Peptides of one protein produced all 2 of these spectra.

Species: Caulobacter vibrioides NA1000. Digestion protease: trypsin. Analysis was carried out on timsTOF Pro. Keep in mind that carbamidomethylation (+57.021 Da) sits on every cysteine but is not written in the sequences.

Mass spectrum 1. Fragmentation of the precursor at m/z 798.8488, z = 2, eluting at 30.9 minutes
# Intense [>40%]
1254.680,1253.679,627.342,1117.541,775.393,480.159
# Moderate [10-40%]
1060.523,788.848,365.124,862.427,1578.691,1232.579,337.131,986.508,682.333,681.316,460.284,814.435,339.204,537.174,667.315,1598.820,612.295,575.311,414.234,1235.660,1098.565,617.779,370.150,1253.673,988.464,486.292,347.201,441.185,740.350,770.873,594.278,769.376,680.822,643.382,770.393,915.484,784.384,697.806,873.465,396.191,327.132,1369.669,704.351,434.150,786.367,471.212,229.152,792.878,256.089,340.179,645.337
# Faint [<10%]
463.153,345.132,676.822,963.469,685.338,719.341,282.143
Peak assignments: 347.201 (y3) | 460.284 (y4) | 575.311 (y5) | 704.351 (y6) | 775.393 (y7) | 862.427 (y8) | 963.469 (y9) | 1060.523 (y10) | 1117.541 (y11) | 1232.579 (y12) | 365.124 (b3) | 480.159 (b4) | 537.174 (b5) | 681.316 (y13-H2O 2+) | 337.131 (a3)
Call: CGFDGPTSAEDLATR
Certainty: almost certain

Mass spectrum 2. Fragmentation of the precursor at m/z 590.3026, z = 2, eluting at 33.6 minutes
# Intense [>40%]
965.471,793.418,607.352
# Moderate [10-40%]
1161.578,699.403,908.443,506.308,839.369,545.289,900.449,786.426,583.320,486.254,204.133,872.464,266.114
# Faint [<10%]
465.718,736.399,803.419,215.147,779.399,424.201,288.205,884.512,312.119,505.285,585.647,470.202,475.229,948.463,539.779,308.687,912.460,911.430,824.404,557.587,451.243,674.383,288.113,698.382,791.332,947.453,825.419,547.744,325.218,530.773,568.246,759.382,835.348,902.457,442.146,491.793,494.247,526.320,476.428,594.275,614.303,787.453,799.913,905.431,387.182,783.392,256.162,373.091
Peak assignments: 288.205 (y2) | 506.308 (y4) | 607.352 (y5) | 736.399 (y6) | 793.418 (y7) | 908.443 (y8) | 965.471 (y9) | 539.779 (y10 2+) | 387.182 (b4) | 947.453 (y9-H2O) | 530.773 (y10-H2O 2+) | 948.463 (y9-H2O isotope)
Call: TIGDGETAFLR
Certainty: almost certain

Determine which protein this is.
DNA 3'-5' helicase (addA, A0A0H3CCR6).

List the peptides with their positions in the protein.
CGFDGPTSAEDLATR (222-236), TIGDGETAFLR (911-921).

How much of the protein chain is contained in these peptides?
They cover 2% of the protein, 26 of its 1153 residues.